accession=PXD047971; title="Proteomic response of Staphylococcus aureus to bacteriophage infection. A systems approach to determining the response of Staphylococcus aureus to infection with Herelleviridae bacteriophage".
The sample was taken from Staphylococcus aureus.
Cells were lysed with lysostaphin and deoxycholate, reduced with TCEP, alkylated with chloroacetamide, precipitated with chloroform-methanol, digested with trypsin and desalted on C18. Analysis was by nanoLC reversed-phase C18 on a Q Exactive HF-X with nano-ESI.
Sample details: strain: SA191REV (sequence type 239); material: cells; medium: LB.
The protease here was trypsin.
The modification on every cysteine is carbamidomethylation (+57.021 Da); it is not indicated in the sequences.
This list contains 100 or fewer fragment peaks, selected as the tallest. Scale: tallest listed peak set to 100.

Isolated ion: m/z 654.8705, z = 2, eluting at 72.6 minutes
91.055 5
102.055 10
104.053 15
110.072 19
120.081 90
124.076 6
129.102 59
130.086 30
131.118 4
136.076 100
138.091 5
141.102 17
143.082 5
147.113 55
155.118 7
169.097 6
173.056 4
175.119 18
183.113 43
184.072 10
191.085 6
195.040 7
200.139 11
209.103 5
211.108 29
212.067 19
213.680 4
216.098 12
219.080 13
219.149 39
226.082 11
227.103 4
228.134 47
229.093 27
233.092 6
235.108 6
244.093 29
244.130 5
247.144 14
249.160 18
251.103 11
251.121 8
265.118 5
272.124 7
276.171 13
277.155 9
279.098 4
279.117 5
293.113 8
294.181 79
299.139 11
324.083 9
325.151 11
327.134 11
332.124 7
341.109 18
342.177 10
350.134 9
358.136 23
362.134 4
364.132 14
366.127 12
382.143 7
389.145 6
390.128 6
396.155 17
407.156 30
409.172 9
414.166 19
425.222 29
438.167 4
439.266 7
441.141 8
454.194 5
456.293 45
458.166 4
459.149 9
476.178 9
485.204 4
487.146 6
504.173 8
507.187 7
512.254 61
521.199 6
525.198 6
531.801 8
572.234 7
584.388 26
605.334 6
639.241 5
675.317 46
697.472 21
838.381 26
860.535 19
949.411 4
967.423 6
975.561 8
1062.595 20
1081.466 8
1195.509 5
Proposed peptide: VFSDYLKPALR
How sure: 0.99
Other possibilities: nothing close
Modifications: none; Theoretical neutral mass: 1307.7238 Da; Precursor mass error: +2.0 ppm; Intensity explained: 27%; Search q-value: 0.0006; Peptide ends: one end was not made by the enzyme; Residues the ladder does not order: P8-L10
Annotated peaks:
175.119  y1
456.293  y4
584.388  y5
697.472  y6
860.535  y7
975.561  y8
1062.595  y9
531.801  y9^2+
605.334  y10^2+
247.144  b2
439.266  y4-NH3
219.149  a2
332.124  internal-FSD-H2O
350.134  internal-FSD
366.127  internal-SDY
120.081  imm(F)
136.076  imm(Y)